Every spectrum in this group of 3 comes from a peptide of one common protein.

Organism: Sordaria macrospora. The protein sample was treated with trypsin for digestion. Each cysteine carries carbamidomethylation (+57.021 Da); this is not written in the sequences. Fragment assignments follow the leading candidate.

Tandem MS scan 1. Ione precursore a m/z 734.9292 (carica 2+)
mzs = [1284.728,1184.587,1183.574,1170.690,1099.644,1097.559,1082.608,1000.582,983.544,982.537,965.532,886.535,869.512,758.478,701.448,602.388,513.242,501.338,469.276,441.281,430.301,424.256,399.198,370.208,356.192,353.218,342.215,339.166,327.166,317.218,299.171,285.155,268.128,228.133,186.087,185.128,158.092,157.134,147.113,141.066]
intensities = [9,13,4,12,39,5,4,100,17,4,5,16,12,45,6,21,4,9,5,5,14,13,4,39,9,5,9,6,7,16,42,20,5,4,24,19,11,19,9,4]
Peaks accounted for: y1+ 147.113 | a2+ 157.134 | int(NA-CO) 158.092 | b2+ 185.128 | int(NA) 186.087 | int(LN) 228.133 | int(NAV) 285.155 | b3+ 299.171 | y3+ 317.218 | a4+ 342.215 | b4+ 370.208 | int(NAVN) 399.198 | y4+ 430.301 | a5+ 441.281 | b5+ 469.276 | y5+ 501.338 | y6+ 602.388 | y7+ 701.448 | y8+ 758.478 | y9-NH3+ 869.512 | y9+ 886.535 | y10-NH3+ 983.544 | y10+ 1000.582 | y11+ 1099.644 | y12+ 1170.690 | y13+ 1284.728
Likeliest peptide: ALNAVNQGVTALGIK, high, 99%

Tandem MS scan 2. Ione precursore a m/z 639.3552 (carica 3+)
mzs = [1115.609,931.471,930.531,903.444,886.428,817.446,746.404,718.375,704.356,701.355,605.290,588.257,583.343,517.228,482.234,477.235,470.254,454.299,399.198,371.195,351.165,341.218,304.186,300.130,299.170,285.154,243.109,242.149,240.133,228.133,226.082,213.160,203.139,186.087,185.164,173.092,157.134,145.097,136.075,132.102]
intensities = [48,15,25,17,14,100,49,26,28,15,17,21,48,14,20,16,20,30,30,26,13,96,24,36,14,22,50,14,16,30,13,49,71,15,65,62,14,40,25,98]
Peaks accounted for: y1+ 132.102 | immonium Y 136.075 | int(TA-CO) 145.097 | int(TA) 173.092 | a2+ 185.164 | int(NA) 186.087 | y2+ 203.139 | b2+ 213.160 | int(VQ) 228.133 | int(QI) 242.149 | int(NQ) 243.109 | int(NAV) 285.154 | int(ALN) 299.170 | int(NQG) 300.130 | y3+ 304.186 | b3+ 341.218 | int(NAVN) 399.198 | b4+ 454.299 | int(IEYA) 477.235 | b5+ 583.343 | b6+ 746.404 | b7+ 817.446 | b8+ 930.531 | b10+ 1115.609
Likeliest peptide: LVQIEYALNAVNQGVTAL, high, 99%

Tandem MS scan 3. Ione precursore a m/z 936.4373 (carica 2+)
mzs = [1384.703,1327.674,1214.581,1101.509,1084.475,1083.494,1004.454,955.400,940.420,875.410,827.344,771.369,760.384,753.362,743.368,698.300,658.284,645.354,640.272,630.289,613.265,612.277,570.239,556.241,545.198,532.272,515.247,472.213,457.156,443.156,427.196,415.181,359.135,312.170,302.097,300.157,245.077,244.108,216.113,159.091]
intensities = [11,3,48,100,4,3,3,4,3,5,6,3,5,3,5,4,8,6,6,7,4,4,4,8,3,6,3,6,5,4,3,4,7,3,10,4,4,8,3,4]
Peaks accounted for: immonium W 159.091 | a2+ 216.113 | b2+ 244.108 | int(DE) 245.077 | int(EGI) 300.157 | int(DEG) 302.097 | b3+ 359.135 | int(DEGI) 415.181 | int(PEDD) 457.156 | y4-NH3+ 515.247 | y4+ 532.272 | b5+ 545.198 | int(PEDDI) 570.239 | a6+ 630.289 | b6-H2O+ 640.272 | y5+ 645.354 | b6+ 658.284 | int(PEDDIQ) 698.300 | a7+ 743.368 | b7-H2O+ 753.362 | y6+ 760.384 | b7+ 771.369 | y7+ 875.410 | y8+ 1004.454 | y9-H2O+ 1083.494 | y9-NH3+ 1084.475 | y9+ 1101.509 | y10+ 1214.581 | y11+ 1327.674 | y12+ 1384.703
Likeliest peptide: GWDEGILPEDDIQEQK, high, 99%

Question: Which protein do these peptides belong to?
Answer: Proteasome subunit alpha type (SMACR_06755, A0A8S8ZT95).

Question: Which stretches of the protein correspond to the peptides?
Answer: LVQIEYALNAVNQGVTAL (18-35), ALNAVNQGVTALGIK (24-38), GWDEGILPEDDIQEQK (138-153).

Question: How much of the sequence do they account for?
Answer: 13% coverage, from 37 of 286 residues.